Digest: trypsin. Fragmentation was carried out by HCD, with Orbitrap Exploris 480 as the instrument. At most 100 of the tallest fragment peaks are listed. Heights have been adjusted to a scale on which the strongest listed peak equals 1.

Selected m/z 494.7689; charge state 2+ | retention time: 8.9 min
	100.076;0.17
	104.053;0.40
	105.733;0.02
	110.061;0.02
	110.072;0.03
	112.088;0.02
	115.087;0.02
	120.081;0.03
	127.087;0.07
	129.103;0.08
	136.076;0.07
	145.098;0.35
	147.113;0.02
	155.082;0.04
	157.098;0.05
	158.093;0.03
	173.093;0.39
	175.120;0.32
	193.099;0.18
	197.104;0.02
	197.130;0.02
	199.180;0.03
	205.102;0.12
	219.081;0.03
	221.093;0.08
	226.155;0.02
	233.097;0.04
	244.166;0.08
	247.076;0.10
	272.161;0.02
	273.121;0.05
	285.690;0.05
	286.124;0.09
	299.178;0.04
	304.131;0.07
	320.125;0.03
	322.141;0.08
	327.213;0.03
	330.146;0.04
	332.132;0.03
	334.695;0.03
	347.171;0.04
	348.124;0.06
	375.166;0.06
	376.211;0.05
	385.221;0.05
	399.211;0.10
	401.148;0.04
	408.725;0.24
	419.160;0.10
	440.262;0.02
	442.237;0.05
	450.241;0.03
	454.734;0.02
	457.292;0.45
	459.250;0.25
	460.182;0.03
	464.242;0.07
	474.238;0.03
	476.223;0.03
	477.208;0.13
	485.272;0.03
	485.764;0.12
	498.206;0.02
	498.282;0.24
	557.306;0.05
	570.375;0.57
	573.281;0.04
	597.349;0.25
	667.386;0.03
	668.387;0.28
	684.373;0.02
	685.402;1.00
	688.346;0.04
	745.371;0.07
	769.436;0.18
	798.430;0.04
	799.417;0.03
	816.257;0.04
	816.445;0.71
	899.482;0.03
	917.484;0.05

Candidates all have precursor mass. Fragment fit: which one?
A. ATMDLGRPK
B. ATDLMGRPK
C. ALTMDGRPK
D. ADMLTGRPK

A, i.e. ATMDLGRPK.

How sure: 0.99
Assignments: y1 147.113; y2 244.166; y4 457.292; y5 570.375; y5 2+ 285.690; y6 685.402; y7 816.445; y7 2+ 408.725; y8 917.484; y8 2+ 459.250; b2 173.093; b3 304.131; b4 419.160; b7 745.371; y1-H2O 129.103; y2-H2O 226.155; y4-NH3 440.262; y6-H2O 667.386; y6-NH3 2+ 334.695; y7-H2O 798.430; y7-NH3 799.417; y8-H2O 899.482; y8-H2O 2+ 450.241; b2-H2O 155.082; b3-H2O 286.124; b4-H2O 401.148; a2 145.098; parent-H2O 2+ 485.764; TM-CO internal 205.102; MD-CO internal 219.081; TM internal 233.097; MD internal 247.076; LGR internal 327.213; TMD internal 348.124; immonium M 104.053; immonium R-NH3 112.088